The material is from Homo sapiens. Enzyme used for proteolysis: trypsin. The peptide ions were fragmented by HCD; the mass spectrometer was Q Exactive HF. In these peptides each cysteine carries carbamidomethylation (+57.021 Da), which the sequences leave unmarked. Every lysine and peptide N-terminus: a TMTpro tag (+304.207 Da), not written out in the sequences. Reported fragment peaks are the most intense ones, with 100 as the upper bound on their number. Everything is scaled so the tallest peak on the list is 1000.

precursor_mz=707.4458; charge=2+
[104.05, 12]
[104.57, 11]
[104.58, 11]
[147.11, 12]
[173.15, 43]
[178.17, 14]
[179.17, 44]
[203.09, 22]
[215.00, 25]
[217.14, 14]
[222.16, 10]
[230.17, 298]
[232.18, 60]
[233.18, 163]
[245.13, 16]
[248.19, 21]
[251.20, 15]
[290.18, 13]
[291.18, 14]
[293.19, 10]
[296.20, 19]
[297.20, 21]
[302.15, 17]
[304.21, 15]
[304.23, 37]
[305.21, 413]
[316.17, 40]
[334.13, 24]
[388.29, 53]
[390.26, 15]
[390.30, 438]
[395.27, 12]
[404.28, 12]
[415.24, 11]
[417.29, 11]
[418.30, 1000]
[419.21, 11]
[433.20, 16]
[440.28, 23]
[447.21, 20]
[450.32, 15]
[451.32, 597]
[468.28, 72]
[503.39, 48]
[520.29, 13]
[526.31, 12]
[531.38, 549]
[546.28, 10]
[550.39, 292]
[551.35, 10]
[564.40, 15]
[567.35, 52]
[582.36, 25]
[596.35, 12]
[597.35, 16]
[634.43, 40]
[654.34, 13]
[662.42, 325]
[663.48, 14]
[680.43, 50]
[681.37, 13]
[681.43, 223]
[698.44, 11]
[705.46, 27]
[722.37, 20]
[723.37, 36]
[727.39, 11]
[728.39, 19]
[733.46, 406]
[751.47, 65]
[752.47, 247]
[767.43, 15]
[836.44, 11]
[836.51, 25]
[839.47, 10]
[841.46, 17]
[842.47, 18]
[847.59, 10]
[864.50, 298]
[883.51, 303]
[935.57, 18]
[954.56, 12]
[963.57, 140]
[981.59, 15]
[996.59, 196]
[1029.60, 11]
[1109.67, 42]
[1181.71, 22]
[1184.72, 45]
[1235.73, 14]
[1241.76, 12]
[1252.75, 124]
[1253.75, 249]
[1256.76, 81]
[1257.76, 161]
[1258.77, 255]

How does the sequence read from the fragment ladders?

The precursor has m/z 707.4458 and charge 2+, which gives a neutral mass of 1412.877 Da.

We read the y series from the C-terminus, starting from water plus a proton (19.018):
y1 451.32: +432.30 = K(+304.21)
y2 550.39: +99.07 = V
y3 681.43: +131.04 = M
y4 752.47: +71.04 = A
y5 883.51: +131.04 = M
y6 996.59: +113.08 = L/I
How far from the last y ion to MH+? 417.29 = L/I with the terminal +304.21

From a start of one proton (1.007), the b ions read from the N-terminal end:
b1 418.30: +417.29 = L/I with the terminal +304.21
b2 531.38: +113.08 = L/I
b3 662.42: +131.04 = M
b4 733.46: +71.04 = A
b5 864.50: +131.04 = M
b6 963.57: +99.07 = V
Difference between MH+ less water and the last b ion: 432.30 = K(+304.21)

For the matched peptide, IIMAMVK, the calculated mass is 1412.874 Da. Caveat: nothing in these steps tells L from I.

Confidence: high
Peaks accounted for:
418.30 b1+
451.32 y1+
531.38 b2+
390.30 a1+
305.21 cleaved tag
733.46 b4+
662.42 b3+
883.51 y5+
864.50 b5+
550.39 y2+
752.47 y4+
681.43 y3+
996.59 y6+
963.57 b6+
503.39 a2+
316.17 int IMA
634.43 a3+
705.46 a4+
836.51 a5+
334.13 int MAM
203.09 int MA
447.21 int IMAM
935.57 a6+
302.15 int AMV
245.13 int IM
433.20 int MAMV
217.14 int IM-CO
104.05 Imm-M
698.44 precursor-H2O++